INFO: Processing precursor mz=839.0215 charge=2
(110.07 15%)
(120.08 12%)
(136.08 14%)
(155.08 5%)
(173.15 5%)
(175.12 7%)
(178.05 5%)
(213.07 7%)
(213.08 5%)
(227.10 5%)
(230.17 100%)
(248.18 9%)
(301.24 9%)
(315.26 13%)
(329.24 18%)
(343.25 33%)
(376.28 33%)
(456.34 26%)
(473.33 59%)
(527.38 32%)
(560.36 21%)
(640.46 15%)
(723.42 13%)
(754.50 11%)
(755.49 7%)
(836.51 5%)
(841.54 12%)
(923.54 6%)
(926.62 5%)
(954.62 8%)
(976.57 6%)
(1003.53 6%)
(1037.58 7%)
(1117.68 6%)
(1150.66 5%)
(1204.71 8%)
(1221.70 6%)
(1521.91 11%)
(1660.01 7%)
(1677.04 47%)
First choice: (tmt)-LLALNSLYSPK(tmt), probability 0.99
Modifications: a TMT 6/10/11-plex tag on the N-terminus and a TMT 6/10/11-plex tag on K11 | Molecular formula: C73[13C]8H135N15[15N]2O20 | Calculated mass: 1676.0278 Da | Mass error: +0.4 ppm | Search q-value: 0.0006 | From protein: DNA-dependent protein kinase catalytic subunit (PRKDC, P78527) | Location: 2539-2549 | Protein's organism: Homo sapiens | Neutral mass: 1676.028 Da | Stretches of unproven order: none
Interpreted peaks: 136.08 Y immonium; 230.17 cleaved tag; 315.26 a1; 343.25 b1; 376.28 y1; 456.34 b2; 473.33 y2; 527.38 b3; 560.36 y3; 640.46 b4; 723.42 y4; 754.50 b5; 836.51 y5; 841.54 b6; 923.54 y6; 926.62 a7; 954.62 b7; 1037.58 y7; 1117.68 b8; 1150.66 y8; 1204.71 b9; 1221.70 y9; 1677.04 precursor

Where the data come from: Sample origin: Homo sapiens. Recorded for this sample: material: esophageal biopsy; multiplexed: Barrett's esophagus, paired adjacent normal and non-Barrett's control biopsies. Proteolytic enzyme: trypsin. The instrument in this experiment was Q Exactive HF-X. The peak lists were processed by MaxQuant, which moves fragments of known charge to their 1+ m/z.